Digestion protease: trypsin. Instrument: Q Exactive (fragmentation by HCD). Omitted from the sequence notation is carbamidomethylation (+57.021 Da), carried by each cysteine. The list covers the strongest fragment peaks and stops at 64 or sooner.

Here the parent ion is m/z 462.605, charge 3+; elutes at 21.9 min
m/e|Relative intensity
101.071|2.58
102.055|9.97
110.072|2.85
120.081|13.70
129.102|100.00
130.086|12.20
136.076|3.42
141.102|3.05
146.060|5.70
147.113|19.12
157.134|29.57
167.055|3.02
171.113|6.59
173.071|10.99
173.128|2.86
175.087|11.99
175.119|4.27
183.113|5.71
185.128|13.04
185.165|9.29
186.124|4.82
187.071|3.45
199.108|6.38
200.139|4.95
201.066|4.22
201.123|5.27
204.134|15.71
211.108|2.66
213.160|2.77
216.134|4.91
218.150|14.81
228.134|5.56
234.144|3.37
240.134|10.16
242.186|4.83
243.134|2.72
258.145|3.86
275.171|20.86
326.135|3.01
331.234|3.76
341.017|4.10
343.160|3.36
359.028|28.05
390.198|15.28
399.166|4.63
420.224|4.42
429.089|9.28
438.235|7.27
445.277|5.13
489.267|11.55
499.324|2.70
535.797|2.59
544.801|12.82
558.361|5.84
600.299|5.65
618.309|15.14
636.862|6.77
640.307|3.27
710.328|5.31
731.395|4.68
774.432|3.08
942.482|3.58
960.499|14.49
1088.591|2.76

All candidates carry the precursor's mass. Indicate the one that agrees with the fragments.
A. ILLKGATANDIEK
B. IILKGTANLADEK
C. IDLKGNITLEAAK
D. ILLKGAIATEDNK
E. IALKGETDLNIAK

Answer: E, IALKGETDLNIAK. b and y ions matched to peaks: 3 for A, 2 for B, 3 for C, 2 for D and 11 for E.

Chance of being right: 0.99
Assigned peaks: y1 +K at 147.113; y2 +A at 218.150; y3 +I at 331.234; y4 +N at 445.277; y5 +L at 558.361; y7 +TD at 774.432; y9 +GE at 960.499; y10 +K at 1088.591; y10^2 at 544.801; y12^2 +AL at 636.862; b2 +IA at 185.128; y1-H2O at 129.102; y1-NH3 at 130.086; y2-H2O at 200.139; y2-NH3 at 201.123; y9-H2O at 942.482; y10-H2O^2 at 535.797; a2 at 157.134; internal-DLN at 343.160; immonium E at 102.055